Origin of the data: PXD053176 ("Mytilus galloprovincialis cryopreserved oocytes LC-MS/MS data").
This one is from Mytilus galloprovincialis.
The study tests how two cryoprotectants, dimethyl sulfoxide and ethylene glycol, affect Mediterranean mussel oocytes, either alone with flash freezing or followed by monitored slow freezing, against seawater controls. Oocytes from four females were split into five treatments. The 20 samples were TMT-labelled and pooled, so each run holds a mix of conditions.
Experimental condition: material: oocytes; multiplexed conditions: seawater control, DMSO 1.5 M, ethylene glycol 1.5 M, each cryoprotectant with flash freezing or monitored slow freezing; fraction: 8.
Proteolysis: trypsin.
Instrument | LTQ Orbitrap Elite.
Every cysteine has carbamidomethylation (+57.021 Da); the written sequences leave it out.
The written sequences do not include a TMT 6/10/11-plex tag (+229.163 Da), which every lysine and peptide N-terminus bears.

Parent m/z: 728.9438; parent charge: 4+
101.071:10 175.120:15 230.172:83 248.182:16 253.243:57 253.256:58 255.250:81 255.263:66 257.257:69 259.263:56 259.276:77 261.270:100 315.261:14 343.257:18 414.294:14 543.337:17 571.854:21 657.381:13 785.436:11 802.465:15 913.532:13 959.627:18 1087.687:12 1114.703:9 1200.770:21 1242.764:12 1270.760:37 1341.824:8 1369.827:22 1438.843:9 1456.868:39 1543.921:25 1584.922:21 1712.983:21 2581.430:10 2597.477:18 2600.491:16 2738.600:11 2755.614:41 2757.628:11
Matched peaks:
101.071	imm Q
175.120	y1
230.172	whole tag
315.261	a1
343.257	b1
414.294	b2
543.337	b3
571.854	b6^2
657.381	b4
785.436	b5
913.532	b12^2
959.627	y6
1087.687	y7
1200.770	y8
1242.764	a7
1270.760	b7
1369.827	b8
1438.843	b9-18
1456.868	b9
1543.921	y11
1584.922	b10
1712.983	b11
Candidate: LAENQKQVSQQLQSLVKQR - 99%
Chemical formula: C118[13C]12H225N34[15N]3O37
Monoisotopic mass: 2911.7176 Da
Explained intensity: 39%
Bond coverage: 14 of 18
Protein: Vitellogenin (MGAL_10B083961, A0A8B6F3S5)
Organism: Mytilus galloprovincialis
Precursor neutral mass: 2911.746 Da